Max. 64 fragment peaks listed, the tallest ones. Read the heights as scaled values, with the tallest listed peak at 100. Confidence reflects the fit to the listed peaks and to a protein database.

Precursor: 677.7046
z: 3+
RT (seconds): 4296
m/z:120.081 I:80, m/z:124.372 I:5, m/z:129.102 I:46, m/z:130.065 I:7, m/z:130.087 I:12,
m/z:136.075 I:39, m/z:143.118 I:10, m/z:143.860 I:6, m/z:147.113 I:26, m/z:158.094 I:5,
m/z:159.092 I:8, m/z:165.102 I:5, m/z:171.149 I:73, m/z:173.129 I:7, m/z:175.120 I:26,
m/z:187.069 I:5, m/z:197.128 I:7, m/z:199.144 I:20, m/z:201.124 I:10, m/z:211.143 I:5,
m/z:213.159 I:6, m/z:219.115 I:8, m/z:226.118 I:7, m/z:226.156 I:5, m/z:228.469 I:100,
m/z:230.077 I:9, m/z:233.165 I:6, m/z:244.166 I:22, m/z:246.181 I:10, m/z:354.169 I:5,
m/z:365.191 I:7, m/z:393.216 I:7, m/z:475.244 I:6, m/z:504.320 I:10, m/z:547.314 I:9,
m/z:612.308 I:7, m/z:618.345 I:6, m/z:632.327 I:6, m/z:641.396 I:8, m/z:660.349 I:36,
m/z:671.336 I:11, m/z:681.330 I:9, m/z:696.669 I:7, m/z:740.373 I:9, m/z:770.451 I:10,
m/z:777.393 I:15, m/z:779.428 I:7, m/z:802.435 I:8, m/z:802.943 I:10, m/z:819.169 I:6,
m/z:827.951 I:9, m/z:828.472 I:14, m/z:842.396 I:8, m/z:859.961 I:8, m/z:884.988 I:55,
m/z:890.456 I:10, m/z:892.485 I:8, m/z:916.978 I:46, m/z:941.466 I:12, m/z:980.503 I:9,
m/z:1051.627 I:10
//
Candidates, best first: {"VVNDEEVVRVPLAFAM[Oxidation]VK": "90%"}
Modifications: oxidation on M16
Theoretical neutral mass: 2030.0870 Da
Precursor mass error: +2.4 ppm
Intensity explained: 38%
Cleavages seen: 7 of 17
Residues whose order the peaks leave open: E5-V10, P11-A15
Annotated peaks:
mz,ion
120.081,imm. F
129.102,y1-H2O
130.087,y1-NH3
147.113,y1
171.149,a2
199.144,b2
246.181,y2
393.216,y3
770.451,y14-CH4SO^2
802.435,y14^2
802.943,y14^2 13C
859.961,y15^2
892.485,y8
916.978,y16^2

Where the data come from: The biological source of the sample is Homo sapiens. Enzymatic digestion was performed using trypsin. Fragmentation was carried out by HCD, with Orbitrap Exploris 480 as the instrument.